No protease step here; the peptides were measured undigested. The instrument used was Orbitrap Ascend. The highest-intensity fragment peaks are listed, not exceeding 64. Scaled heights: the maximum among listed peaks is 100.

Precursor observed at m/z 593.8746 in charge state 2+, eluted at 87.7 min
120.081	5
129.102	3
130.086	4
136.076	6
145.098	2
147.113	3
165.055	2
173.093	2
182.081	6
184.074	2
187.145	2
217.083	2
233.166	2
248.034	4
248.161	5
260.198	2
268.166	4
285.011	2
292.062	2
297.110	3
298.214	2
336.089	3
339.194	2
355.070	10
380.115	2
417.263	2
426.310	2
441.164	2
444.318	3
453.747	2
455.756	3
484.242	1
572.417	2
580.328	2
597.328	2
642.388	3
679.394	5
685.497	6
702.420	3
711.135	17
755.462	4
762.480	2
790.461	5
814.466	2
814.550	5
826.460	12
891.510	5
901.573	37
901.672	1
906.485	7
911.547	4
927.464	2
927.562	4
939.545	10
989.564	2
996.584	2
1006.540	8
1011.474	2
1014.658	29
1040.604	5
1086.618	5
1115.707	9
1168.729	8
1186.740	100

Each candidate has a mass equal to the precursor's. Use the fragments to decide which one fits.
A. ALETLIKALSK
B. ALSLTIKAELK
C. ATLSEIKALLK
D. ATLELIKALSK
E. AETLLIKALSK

The peptide is ATLSEIKALLK (C).

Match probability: 99%
Explained peaks: 147.113 y1, 260.198 y2, 444.318 y4, 572.417 y5, 685.497 y6, 814.550 y7, 901.573 y8, 1014.658 y9, 1115.707 y10, 173.093 b2, 814.466 b8, 927.562 b9, 129.102 y1-H2O, 130.086 y1-NH3, 426.310 y4-H2O, 268.166 b3-H2O, 484.242 b5-H2O, 597.328 b6-H2O, 145.098 a2, 1186.740 parent, 298.214 internal-ALL
Probably co-isolated: FLRYPLTDY, 2+, precursor 594.31. Ions: 182.081 y1, 297.110 y2, 417.263 b3, 580.328 b4, 790.461 b6, 891.510 b7, 927.464 y7, 1006.540 b8